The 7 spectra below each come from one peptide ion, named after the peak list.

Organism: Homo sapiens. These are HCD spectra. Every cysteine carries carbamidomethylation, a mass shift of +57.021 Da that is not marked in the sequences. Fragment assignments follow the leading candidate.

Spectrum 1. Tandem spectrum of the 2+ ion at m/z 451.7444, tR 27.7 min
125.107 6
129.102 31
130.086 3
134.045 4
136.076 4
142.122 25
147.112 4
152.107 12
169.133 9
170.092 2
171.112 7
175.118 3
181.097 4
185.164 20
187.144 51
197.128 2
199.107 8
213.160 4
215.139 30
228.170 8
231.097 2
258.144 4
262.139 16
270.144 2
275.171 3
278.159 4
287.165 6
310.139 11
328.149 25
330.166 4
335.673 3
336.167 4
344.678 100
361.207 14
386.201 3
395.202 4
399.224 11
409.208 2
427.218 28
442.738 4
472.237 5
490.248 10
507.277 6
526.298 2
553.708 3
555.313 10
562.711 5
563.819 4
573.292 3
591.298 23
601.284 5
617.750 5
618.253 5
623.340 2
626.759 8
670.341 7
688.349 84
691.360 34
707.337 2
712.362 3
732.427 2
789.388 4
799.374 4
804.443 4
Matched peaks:
* 134.045 = y1+ +D
* 262.139 = y2+ +K
* 361.207 = y3+ +V
* 490.248 = y4+ +E
* 591.298 = y5+ +T
* 688.349 = y6+ +P
* 344.678 = y6++
* 395.202 = y7++ +T
* 215.139 = b2+ +LT
* 472.237 = y4-H2O+
* 573.292 = y5-H2O+
* 670.341 = y6-H2O+
* 335.673 = y6-H2O++
* 336.167 = y6-NH3++
* 197.128 = b2-H2O+
* 623.340 = b6-H2O+
* 187.144 = a2+
* 442.738 = parent-H2O++
* 171.112 = internal-TP-CO
* 181.097 = internal-TP-H2O
* 199.107 = internal-TP
* 228.170 = internal-VK
* 231.097 = internal-TE
* 310.139 = internal-PTE-H2O
* 328.149 = internal-PTE
* 330.166 = internal-TEV
* 427.218 = internal-PTEV
* 555.313 = internal-PTEVK
Candidate peptides: {"LTPTEVKD": "99%"}
PTMs: none
Intensity explained: 65%
Protein's organism: Homo sapiens

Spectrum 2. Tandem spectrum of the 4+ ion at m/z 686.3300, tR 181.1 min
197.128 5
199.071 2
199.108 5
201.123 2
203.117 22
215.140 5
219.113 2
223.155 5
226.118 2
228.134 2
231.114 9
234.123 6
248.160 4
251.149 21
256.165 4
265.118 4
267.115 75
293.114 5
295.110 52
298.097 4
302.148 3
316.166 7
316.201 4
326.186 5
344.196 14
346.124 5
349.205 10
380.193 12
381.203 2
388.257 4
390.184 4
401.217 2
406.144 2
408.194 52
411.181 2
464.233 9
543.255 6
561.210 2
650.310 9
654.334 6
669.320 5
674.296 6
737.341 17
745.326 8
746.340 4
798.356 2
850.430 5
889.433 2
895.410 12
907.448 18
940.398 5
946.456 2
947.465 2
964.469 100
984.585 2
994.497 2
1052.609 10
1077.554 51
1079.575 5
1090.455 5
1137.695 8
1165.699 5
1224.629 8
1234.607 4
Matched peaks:
* 248.160 = y2+ +TK
* 349.205 = y3+ +T
* 464.233 = y4+ +D
* 650.310 = y5+ +W
* 737.341 = y6+ +S
* 850.430 = y7+ +L
* 907.448 = y8+ +G
* 964.469 = y9+ +G
* 1077.554 = y10+ +I
* 1224.629 = y11+ +F
* 669.320 = b18+++
* 889.433 = y8-H2O+
* 946.456 = y9-H2O+
* 199.071 = b2-H2O+
* 994.497 = b18-H2O++
* 228.134 = internal-IGG
Candidate peptides: {"SEAATAQREEWKMFIGGLSWDTTK": "90%"}
PTMs: none
Intensity explained: 36%
Protein's organism: Homo sapiens

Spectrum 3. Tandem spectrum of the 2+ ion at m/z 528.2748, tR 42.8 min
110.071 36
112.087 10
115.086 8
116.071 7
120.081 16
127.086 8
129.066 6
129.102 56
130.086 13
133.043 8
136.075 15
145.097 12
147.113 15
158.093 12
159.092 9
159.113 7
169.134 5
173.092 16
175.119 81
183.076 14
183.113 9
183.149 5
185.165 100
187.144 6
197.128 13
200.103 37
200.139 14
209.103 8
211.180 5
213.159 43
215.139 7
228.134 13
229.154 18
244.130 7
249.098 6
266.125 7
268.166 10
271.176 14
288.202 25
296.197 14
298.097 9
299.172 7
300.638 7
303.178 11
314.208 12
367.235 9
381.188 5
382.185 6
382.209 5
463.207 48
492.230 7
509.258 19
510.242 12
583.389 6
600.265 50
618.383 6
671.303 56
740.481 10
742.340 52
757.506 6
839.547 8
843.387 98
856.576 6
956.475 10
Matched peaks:
* 175.119 = y1+ +R
* 303.178 = y3+ +AG
* 463.207 = y4+ +C
* 600.265 = y5+ +H
* 300.638 = y5++
* 671.303 = y6+ +A
* 742.340 = y7+ +A
* 843.387 = y8+ +T
* 956.475 = y9+ +L
* 213.159 = b2+ +VL
* 314.208 = b3+ +T
* 158.093 = y1-NH3+
* 296.197 = b3-H2O+
* 367.235 = b4-H2O+
* 185.165 = a2+
* 129.066 = internal-AG
* 145.097 = internal-TA-CO
* 173.092 = internal-TA
* 187.144 = internal-LT-CO
* 197.128 = internal-LT-H2O
* 209.103 = internal-AH
* 215.139 = internal-LT
* 244.130 = internal-TAA
* 298.097 = internal-HC
* 381.188 = internal-TAAH
* 110.071 = Imm-H
* 112.087 = Imm-R-NH3
* 133.043 = Imm-C(cam)
Candidate peptides: {"VLTAAHCAGR": "99%"}
PTMs: only the fixed ones
Intensity explained: 63%
Protein's organism: Homo sapiens

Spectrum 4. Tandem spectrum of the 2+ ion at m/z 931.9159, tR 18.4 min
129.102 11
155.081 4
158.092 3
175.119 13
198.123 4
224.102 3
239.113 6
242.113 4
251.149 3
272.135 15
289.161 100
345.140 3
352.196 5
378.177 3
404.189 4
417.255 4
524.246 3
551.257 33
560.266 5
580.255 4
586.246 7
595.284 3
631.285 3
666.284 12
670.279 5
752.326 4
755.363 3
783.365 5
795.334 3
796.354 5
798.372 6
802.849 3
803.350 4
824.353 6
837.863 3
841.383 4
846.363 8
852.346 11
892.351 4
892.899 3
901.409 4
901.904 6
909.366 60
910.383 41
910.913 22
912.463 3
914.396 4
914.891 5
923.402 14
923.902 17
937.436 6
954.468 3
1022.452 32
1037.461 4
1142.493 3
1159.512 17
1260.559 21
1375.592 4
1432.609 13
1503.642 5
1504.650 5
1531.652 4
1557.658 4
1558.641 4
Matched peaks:
* 175.119 = y1+ +R
* 289.161 = y2+ +N
* 404.189 = y3+ +D
* 551.257 = y4+ +F
* 666.284 = y5+ +D
* 795.334 = y6+ +E
* 852.346 = y7+ +G
* 909.366 = y8+ +G
* 1022.452 = y9+ +L
* 1159.512 = y10+ +H
* 580.255 = y10++
* 1260.559 = y11+ +T
* 1375.592 = y12+ +D
* 1432.609 = y13+ +G
* 1503.642 = y14+ +A
* 752.326 = y14++
* 802.849 = y15++ +T
* 846.363 = y16++ +S
* 841.383 = b8+
* 954.468 = b9+ +L
* 158.092 = y1-NH3+
* 272.135 = y2-NH3+
* 892.351 = y8-NH3+
* 1142.493 = y10-NH3+
* 242.113 = b2-NH3+
* 586.246 = b6-NH3+
* 824.353 = b8-NH3+
* 937.436 = b9-NH3+
* 923.402 = parent-NH3++
* 239.113 = internal-TH
* 251.149 = internal-HL
* 345.140 = internal-TAGD
* 352.196 = internal-THL
* 803.350 = y15++ 13C
* 923.902 = parent-NH3++ 13C
* 1504.650 = y14+ 13C
Candidate peptides: {"(carb)-KSTAGDTHLGGEDFDNR": "99%"}
PTMs: carbamylation on the N-terminus
Intensity explained: 72%

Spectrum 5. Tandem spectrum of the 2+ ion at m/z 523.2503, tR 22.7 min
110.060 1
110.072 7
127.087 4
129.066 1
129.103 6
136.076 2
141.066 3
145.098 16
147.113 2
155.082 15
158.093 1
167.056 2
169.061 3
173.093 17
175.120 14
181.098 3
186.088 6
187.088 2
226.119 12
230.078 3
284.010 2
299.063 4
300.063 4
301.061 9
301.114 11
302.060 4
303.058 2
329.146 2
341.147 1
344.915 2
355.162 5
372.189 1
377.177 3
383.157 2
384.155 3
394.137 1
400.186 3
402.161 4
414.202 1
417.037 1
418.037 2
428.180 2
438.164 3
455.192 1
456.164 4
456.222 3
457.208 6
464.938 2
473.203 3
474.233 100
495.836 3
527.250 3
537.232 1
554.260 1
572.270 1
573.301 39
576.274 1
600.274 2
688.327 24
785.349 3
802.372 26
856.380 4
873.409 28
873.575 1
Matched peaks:
* 175.120 = y1+ +R
* 377.177 = y3+ +SD
* 474.233 = y4+ +P
* 573.301 = y5+ +V
* 688.327 = y6+ +D
* 802.372 = y7+ +N
* 873.409 = y8+ +A
* 173.093 = b2+ +AT
* 473.203 = b5+ +AND
* 572.270 = b6+ +V
* 158.093 = y1-NH3+
* 456.222 = y4-H2O+
* 457.208 = y4-NH3+
* 785.349 = y7-NH3+
* 856.380 = y8-NH3+
* 155.082 = b2-H2O+
* 226.119 = b3-H2O+
* 341.147 = b4-NH3+
* 455.192 = b5-H2O+
* 554.260 = b6-H2O+
* 145.098 = a2+
* 186.088 = internal-AN
* 230.078 = internal-ND
* 301.114 = internal-AND
* 329.146 = internal-NDV
* 400.186 = internal-ANDV
* 402.161 = internal-TAND
Candidate peptides: {"ATANDVPSDR": "99%"}
PTMs: none
Intensity explained: 77%
Protein's organism: Homo sapiens

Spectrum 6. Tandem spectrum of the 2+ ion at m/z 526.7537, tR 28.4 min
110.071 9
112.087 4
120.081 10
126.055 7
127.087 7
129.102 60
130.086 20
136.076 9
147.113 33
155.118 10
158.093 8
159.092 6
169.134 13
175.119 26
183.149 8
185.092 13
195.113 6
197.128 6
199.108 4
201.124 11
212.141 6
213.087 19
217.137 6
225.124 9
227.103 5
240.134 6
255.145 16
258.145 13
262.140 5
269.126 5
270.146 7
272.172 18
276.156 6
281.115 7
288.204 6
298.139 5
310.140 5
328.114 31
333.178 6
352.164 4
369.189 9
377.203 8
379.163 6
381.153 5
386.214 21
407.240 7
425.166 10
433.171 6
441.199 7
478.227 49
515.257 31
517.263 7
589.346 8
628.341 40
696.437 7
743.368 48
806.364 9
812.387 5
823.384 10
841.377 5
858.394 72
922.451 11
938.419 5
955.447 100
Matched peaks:
* 175.119 = y1+ +R
* 272.172 = y2+ +P
* 386.214 = y3+ +N
* 515.257 = y4+ +E
* 628.341 = y5+ +I
* 743.368 = y6+ +D
* 858.394 = y7+ +D
* 955.447 = y8+ +P
* 478.227 = y8++
* 195.113 = b2+ +PP
* 310.140 = b3+ +D
* 425.166 = b4+ +D
* 158.093 = y1-NH3+
* 255.145 = y2-NH3+
* 369.189 = y3-NH3+
* 938.419 = y8-NH3+
* 185.092 = internal-PD-CO
* 213.087 = internal-PD
* 328.114 = internal-PDD
* 441.199 = internal-PDDI
* 112.087 = Imm-R-NH3
Candidate peptides: {"PPDDIENPR": "99%"}
PTMs: none
Intensity explained: 57%
Protein's organism: Homo sapiens

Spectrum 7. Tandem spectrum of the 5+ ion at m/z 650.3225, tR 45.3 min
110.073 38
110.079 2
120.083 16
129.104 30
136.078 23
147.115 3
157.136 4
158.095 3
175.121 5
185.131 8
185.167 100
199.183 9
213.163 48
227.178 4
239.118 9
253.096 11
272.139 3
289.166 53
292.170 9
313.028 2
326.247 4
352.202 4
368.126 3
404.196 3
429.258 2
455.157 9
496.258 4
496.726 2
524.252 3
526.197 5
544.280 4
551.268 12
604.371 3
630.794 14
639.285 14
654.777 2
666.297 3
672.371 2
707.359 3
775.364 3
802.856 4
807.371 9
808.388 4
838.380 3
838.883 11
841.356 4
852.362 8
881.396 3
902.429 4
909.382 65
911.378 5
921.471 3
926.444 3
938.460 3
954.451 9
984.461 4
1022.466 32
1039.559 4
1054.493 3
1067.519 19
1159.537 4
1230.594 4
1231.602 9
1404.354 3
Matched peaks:
* 175.121 = y1+ +R
* 289.166 = y2+ +N
* 404.196 = y3+ +D
* 551.268 = y4+ +F
* 666.297 = y5+ +D
* 852.362 = y7+ +GE
* 909.382 = y8+ +G
* 1022.466 = y9+ +L
* 1159.537 = y10+ +H
* 630.794 = y11++ +T
* 802.856 = y15++
* 838.380 = y16++ +A
* 902.429 = y17++ +K
* 158.095 = y1-NH3+
* 272.139 = y2-NH3+
* 352.202 = internal-THL
* 110.073 = Imm-H
* 120.083 = Imm-F
Candidate peptides: {"(ac)-VSILTIDDGIFEVKATAGDTHLGGEDFDNR": "90%"}
PTMs: acetylation on the N-terminus
Intensity explained: 39%